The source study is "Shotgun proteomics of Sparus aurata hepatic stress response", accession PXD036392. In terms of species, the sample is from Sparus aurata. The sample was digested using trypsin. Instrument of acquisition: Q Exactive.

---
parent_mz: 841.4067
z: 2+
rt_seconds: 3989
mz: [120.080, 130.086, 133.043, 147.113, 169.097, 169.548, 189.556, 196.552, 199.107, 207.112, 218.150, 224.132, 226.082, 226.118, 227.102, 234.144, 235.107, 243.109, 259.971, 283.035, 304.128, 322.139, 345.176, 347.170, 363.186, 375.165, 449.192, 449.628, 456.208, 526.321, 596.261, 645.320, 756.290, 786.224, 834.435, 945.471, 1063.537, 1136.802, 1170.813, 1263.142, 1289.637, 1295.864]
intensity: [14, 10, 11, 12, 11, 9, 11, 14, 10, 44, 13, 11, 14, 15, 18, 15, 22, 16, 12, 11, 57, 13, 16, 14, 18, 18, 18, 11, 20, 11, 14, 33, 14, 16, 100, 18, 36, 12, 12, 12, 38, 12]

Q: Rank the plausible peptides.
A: SFSAPETQPQFVESK (0.99)

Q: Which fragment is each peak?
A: y1 = 147.113 | y2 = 234.144 | y3 = 363.186 | y7 = 834.435 | y9 = 1063.537 | y11 = 1289.637 | y11²⁺ = 645.320 | b2 = 235.107 | b3 = 322.139 | y1-NH3 = 130.086 | y3-H2O = 345.176 | y8-NH3 = 945.471 | b3-H2O = 304.128 | b4-H2O = 375.165 | a2 = 207.112 | int AP = 169.097 | int PE-CO = 199.107 | int QP = 226.118 | int PE = 227.102 | int PETQ = 456.208 | immonium F = 120.080

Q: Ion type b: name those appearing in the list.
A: b2 and b3.